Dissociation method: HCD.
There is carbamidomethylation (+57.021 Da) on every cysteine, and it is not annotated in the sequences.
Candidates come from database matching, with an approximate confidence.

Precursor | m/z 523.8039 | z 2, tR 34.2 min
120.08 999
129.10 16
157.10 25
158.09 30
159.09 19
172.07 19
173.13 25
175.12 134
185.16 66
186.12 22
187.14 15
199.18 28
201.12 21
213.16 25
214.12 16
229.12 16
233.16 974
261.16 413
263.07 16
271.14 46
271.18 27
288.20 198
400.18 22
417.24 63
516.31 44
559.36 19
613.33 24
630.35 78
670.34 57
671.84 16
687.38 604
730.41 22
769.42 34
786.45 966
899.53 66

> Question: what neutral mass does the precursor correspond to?
1045.593 Da. Working: subtract the proton mass 1.00728 from the m/z, then multiply by 2.

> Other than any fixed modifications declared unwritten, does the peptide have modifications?
The answer is no.

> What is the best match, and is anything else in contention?
FLVGNVEIR - 0.99

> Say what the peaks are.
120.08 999 immonium F
129.10 16 internal VG-CO
157.10 25 internal VG
158.09 30 y1-NH3
159.09 19 ?
172.07 19 internal GN
173.13 25 ?
175.12 134 y1
185.16 66 internal LV-CO
186.12 22 internal NV-CO
187.14 15 ?
199.18 28 ?
201.12 21 internal VE-CO
213.16 25 internal LV
214.12 16 internal NV
229.12 16 internal VE
233.16 974 a2
261.16 413 b2
263.07 16 ?
271.14 46 internal VGN
271.18 27 y2-NH3
288.20 198 y2
400.18 22 internal GNVE
417.24 63 b4
516.31 44 y4
559.36 19 ?
613.33 24 b6-NH3
630.35 78 b6
670.34 57 y6-NH3
671.84 16 ?
687.38 604 y6
730.41 22 ?
769.42 34 y7-NH3
786.45 966 y7
899.53 66 y8

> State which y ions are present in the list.
y1, y2, y4, y6, y7 and y8.

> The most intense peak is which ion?
m/z 120.08, ion immonium F, the immonium ion of phenylalanine.

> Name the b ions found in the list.
b2, b4 and b6.

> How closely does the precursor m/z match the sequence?
Computed m/z 523.8033, giving +1.2 ppm error.